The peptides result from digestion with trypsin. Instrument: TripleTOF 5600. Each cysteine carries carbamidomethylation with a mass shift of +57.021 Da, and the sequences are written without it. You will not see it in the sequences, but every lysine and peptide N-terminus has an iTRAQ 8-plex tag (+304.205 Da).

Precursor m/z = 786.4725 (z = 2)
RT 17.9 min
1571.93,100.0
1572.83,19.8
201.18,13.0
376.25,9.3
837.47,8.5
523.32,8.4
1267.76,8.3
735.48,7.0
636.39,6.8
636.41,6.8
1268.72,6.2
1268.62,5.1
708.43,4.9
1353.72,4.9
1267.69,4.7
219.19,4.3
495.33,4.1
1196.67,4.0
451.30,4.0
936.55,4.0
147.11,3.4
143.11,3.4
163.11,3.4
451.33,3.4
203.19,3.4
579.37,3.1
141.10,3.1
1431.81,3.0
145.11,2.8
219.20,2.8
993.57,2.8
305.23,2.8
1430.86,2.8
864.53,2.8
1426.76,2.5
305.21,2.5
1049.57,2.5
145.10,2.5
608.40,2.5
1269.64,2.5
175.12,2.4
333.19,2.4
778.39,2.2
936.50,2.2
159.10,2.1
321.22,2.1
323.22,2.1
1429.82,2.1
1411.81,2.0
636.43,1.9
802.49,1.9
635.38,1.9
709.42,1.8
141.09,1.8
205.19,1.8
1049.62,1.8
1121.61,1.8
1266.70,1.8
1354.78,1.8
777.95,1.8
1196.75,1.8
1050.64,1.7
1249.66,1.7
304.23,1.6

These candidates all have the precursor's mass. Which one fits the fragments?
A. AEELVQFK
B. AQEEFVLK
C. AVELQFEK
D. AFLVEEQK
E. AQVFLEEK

D, which is AFLVEEQK. The number of matched b and y ions is 4 for A, 4 for B, 4 for C, 14 for D and 5 for E.

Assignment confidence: 99%
Peak assignments: 376.25 b1 | 837.47 y4 | 523.32 b2 | 735.48 b4 | 636.41 b3 | 708.43 y3 | 495.33 a2 | 1196.67 y7 | 936.55 y5 | 451.33 y1 | 579.37 y2 | 993.57 b6 | 864.53 b5 | 608.40 a3 | 1049.62 y6 | 1121.61 b7 | 777.95 parent-NH3^2